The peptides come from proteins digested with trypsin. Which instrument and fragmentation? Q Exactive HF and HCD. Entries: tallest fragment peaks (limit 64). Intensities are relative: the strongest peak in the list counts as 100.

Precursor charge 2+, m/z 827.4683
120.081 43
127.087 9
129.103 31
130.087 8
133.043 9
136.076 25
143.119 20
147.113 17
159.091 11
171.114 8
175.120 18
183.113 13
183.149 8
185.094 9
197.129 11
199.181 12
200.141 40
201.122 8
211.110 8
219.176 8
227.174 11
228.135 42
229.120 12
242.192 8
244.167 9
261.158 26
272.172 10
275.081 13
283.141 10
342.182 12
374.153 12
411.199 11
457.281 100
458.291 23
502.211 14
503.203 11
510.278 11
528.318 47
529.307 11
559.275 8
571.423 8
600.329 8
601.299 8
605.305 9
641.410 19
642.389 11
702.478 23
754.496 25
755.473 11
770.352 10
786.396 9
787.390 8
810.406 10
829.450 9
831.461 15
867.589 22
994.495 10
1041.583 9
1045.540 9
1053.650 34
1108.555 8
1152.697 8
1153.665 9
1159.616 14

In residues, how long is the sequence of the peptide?
The peptide has 14 residues.

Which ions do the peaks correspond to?
147.113 -> y1 | 261.158 -> y2 | 457.281 -> y4 | 528.318 -> y5 | 641.410 -> y6 | 754.496 -> y7 | 867.589 -> y8 | 1053.650 -> y9 | 228.135 -> b2 | 342.182 -> b3 | 502.211 -> b4 | 129.103 -> y1-H2O | 130.087 -> y1-NH3 | 211.110 -> b2-NH3 | 200.141 -> a2 | 197.129 -> int PV | 275.081 -> int NC[+57.0215] | 374.153 -> int NC[+57.0215]V | 559.275 -> int C[+57.0215]VWI | 133.043 -> Imm-C(cam) | 159.091 -> Imm-W

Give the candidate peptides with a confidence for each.
NLNC[+57.0215]VWIIIAPVNK, 0.99

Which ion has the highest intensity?
That peak, m/z 457.281, is y4: the last 4 residues (PVNK), charge 1+.